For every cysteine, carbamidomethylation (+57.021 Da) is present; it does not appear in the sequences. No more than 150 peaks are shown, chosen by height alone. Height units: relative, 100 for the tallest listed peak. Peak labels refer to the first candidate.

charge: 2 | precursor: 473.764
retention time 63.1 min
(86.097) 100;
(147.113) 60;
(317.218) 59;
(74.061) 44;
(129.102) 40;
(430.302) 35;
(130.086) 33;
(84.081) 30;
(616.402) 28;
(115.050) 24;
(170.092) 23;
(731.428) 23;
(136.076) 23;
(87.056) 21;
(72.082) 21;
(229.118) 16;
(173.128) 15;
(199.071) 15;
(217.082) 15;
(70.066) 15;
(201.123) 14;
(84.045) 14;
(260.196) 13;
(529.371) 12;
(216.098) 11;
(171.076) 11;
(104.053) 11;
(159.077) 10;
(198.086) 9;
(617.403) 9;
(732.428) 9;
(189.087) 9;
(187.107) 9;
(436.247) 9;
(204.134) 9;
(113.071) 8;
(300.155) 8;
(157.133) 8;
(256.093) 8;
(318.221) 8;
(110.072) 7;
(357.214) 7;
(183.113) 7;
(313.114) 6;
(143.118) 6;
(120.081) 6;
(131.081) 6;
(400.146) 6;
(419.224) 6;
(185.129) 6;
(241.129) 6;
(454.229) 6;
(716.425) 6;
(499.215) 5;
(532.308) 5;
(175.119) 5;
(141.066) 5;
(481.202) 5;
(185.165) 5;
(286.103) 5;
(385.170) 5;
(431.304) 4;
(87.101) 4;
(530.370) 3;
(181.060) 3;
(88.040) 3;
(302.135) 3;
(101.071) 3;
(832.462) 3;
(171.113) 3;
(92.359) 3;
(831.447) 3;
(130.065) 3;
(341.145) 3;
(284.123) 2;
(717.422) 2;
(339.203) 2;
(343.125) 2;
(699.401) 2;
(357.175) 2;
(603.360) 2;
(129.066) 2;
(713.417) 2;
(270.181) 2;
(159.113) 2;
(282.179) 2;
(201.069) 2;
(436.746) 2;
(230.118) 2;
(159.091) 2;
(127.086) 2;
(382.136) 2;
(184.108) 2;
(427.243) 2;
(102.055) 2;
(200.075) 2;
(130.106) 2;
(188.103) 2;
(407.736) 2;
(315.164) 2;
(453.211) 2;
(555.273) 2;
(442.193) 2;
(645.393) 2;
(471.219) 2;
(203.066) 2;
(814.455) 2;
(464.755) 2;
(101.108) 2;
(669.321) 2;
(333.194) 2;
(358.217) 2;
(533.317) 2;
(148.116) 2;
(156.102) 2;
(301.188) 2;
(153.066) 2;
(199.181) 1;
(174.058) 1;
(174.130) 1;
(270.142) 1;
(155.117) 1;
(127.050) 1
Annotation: 72.082 immonium V; 74.061 immonium T; 84.081 immonium K-NH3; 86.097 immonium L/I; 87.056 a2; 87.101 immonium L/I isotope; 88.040 immonium D; 101.108 immonium K; 115.050 b2; 129.102 y1-H2O; 130.086 y1-NH3; 130.106 y1-H2O isotope; 131.081 internal-GT-CO; 141.066 internal-GT-H2O; 143.118 internal-IG-CO; 147.113 y1; 148.116 y1 isotope; 159.077 internal-GT; 159.113 internal-SV-CO; 171.113 internal-IG; 187.107 internal-SV; 188.103 a3; 189.087 internal-TD-CO; 198.086 b3-H2O; 199.071 internal-TD-H2O; 200.075 internal-TD-H2O isotope; 203.066 internal-DS; 216.098 b3; 217.082 internal-TD; 260.196 y2; 270.181 internal-VIG; 284.123 internal-DSV-H2O; 302.135 internal-DSV; 313.114 b4-H2O; 317.218 y3; 318.221 y3 isotope; 357.214 y7-H2O^2+; 400.146 b5-H2O; 407.736 y8-H2O^2+; 430.302 y4; 431.304 y4 isotope; 436.247 y9-H2O^2+; 436.746 y9-H2O^2+ isotope; 464.755 precursor-H2O^2+; 499.215 b6-H2O; 529.371 y5; 530.370 y5 isotope; 616.402 y6; 617.403 y6 isotope; 669.321 b8-H2O; 713.417 y7-H2O; 731.428 y7; 732.428 y7 isotope
Leading candidate: GGTDSVIGLK (0.99)
Mods: none
Calculated monoisotopic mass: 945.5131 Da
Bonds covered: 8 of 9
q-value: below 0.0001
Likely co-fragmented peptide: LDALLSQGK [z=2] - 204.134 y2; 229.118 b2; 300.155 b3; 419.224 y4; 532.308 y5; 645.393 y6; 716.425 y7

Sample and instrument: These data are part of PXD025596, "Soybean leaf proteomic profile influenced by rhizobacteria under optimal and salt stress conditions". The biological material was derived from Glycine max. Sample details: material: leaf; setting: growth chamber, vermiculite; time: 28 days after planting. Digested with trypsin. Spectra were acquired on Q Exactive HF.